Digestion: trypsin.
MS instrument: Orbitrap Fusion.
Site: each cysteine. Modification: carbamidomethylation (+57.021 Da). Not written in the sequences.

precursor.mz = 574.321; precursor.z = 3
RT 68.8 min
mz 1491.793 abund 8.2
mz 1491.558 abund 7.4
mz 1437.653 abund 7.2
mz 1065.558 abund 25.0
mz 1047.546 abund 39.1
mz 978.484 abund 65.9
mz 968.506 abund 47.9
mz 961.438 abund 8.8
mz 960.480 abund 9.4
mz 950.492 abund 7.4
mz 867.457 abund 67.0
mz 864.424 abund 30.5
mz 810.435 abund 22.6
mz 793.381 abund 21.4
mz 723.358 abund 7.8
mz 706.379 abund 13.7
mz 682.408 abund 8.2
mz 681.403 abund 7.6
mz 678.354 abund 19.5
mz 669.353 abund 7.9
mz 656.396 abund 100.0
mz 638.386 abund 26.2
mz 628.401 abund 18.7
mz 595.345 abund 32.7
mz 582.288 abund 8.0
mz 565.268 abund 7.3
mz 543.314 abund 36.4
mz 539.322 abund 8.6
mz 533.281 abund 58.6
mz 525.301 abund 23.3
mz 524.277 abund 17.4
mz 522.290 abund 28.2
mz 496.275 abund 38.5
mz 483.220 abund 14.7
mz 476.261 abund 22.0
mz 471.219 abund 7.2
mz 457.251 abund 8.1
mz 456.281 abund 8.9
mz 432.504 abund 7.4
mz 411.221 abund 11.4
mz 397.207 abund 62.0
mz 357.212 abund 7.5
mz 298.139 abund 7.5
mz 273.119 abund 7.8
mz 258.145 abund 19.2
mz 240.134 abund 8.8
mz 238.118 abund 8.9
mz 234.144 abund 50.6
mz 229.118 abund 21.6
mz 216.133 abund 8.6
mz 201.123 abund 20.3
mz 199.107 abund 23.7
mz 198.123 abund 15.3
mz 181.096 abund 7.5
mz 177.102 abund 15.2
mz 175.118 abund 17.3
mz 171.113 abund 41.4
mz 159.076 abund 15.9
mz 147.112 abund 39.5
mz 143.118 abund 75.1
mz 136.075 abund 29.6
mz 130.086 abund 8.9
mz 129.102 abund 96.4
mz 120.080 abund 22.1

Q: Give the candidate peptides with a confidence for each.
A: KVEVSIPTGSQVVYSK
Confidence in the match: secure, 98%

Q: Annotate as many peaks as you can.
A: 129.10 (y1-H2O) | 130.09 (y1-NH3) | 136.08 (Y immonium) | 147.11 (y1) | 159.08 (int. TG) | 199.11 (y3 2+) | 201.12 (int. SI) | 216.13 (y2-H2O) | 229.12 (int. VE) | 234.14 (y2) | 273.12 (int. GSQ) | 357.21 (b3) | 397.21 (y3) | 456.28 (b4) | 471.22 (int. PTGSQ) | 496.28 (y4) | 524.28 (y10-H2O 2+) | 525.30 (b5-H2O) | 533.28 (y10 2+) | 543.31 (b5) | 595.35 (y5) | 628.40 (a6) | 638.39 (b6-H2O) | 656.40 (b6) | 706.38 (y6-NH3) | 810.44 (y7) | 867.46 (y8) | 950.49 (y9-H2O) | 968.51 (y9) | 1047.55 (y10-H2O) | 1065.56 (y10)

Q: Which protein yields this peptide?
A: 20 kDa chaperonin, chloroplastic (LOC123157211, A0A1D6D1N1), residues 106 to 121 (other genes whose proteins hold it: 1).

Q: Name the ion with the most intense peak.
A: The ion b6 gives the peak at m/z 656.396; it corresponds to the first 6 residues (KVEVSI), charge 1+.

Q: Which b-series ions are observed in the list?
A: b3, b4, b5 and b6.

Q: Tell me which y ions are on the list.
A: y1, y2, y3, y4, y5, y7, y8, y9 and y10.